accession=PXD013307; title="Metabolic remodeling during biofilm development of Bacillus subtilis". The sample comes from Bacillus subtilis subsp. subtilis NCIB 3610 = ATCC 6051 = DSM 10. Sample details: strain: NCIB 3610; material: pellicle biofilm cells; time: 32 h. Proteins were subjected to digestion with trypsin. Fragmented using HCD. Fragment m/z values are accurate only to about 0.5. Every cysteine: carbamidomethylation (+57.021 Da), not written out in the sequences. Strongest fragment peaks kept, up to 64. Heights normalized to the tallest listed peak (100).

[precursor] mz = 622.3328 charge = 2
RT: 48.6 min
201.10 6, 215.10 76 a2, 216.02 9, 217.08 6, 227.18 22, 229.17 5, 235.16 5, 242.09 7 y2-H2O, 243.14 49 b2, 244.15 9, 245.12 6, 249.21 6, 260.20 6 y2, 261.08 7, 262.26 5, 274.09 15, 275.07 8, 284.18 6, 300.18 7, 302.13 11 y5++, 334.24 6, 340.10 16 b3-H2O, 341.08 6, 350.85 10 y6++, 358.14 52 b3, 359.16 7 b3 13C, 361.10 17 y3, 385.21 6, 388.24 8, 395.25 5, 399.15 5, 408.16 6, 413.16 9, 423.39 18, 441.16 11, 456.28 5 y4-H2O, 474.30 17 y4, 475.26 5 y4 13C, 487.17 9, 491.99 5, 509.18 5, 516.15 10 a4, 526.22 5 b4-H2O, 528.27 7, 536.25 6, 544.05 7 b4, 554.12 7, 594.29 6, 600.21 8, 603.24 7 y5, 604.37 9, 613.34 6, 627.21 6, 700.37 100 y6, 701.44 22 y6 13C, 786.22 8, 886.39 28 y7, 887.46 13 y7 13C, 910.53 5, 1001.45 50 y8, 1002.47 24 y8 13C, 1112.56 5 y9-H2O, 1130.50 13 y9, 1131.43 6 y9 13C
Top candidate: LEDWPELTLK
P(correct): 0.99
Modifications: none | Mass error: +1.2 ppm | Share of listed intensity explained: 66% | Bond coverage: 8 of 9 | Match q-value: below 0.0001 | Source protein: Uncharacterized protein YhaZ (yhaZ, O07541) | Position in protein: 38-47 | Protein's organism: Bacillus subtilis | Measured neutral mass: 1242.651 Da